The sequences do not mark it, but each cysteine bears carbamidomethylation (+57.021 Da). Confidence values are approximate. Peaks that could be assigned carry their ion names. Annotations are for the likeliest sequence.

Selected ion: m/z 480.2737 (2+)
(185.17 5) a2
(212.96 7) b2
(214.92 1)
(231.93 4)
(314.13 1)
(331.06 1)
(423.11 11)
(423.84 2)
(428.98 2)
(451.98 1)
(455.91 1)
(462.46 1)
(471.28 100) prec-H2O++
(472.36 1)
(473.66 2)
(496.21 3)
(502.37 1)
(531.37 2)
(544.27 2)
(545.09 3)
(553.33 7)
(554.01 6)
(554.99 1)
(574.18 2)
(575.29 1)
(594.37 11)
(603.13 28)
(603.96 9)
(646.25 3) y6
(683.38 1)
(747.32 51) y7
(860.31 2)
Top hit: VLTDEALAK [confident]
Matched intensity: 60% | Cleavages seen: 2 of 8 | Observed mass: 958.533 Da | Order taken from the database: V1-L2, D4-K9

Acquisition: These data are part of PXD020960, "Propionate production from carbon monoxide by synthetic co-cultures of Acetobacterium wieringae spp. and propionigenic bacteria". The study's record names Acetobacterium wieringae and Anaerotignum neopropionicum DSM 3847. Sample conditions: strain: Acetobacterium wieringae strain JM + Anaerotignum neopropionicum DSM 3847; material: cell pellet; treatment: carbon monoxide with 20 mM acetate; medium: basal medium with 1 mM formate, 0.1 g/L yeast extract, 20 mM acetate, CO/N2/CO2 (50:30:20) headspace; time: day 15; extract: SDS lysate, in-gel trypsin digest; fraction: gel slice 3. Digestion of the proteins employed trypsin. Fragmentation: CID; instrument: LTQ Orbitrap. The fragment scans are low resolution (about ±0.5 m/z).